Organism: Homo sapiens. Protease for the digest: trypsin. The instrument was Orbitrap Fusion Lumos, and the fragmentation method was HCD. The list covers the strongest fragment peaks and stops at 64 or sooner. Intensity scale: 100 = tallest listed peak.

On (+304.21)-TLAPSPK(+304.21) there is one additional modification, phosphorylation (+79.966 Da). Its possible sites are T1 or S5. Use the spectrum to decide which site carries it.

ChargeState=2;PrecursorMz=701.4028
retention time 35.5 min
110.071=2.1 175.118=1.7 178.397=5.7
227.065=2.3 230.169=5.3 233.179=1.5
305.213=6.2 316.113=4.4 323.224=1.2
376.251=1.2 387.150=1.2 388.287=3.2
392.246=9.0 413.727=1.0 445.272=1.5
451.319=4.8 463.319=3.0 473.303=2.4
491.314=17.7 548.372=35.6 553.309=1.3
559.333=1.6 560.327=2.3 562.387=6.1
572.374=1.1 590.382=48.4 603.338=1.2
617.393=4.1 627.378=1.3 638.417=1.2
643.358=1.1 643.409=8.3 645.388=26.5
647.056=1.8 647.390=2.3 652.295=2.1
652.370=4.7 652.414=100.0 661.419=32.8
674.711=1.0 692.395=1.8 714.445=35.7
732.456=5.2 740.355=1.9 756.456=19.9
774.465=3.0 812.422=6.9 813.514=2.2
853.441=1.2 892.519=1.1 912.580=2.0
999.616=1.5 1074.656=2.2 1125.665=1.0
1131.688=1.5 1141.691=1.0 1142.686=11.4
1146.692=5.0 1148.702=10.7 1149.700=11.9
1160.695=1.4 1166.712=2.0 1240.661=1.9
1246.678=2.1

The signal assigned to b3 at 590.382 and y4 at 812.422 is compatible with S5 and not with T1. Modified at S5: (+304.21)-TLAPS(+79.97)PK(+304.21).

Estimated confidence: strong
Fragment assignments: cleaved tag 305.213, y1 451.319, y2 548.372, a3 562.387, b3-H2O 572.374, b3 590.382, y3-H3PO4 617.393, prec-H3PO4²⁺ 652.414, prec-H2O²⁺ 692.395, y4-H3PO4 714.445, b5-H3PO4 756.456, y4 812.422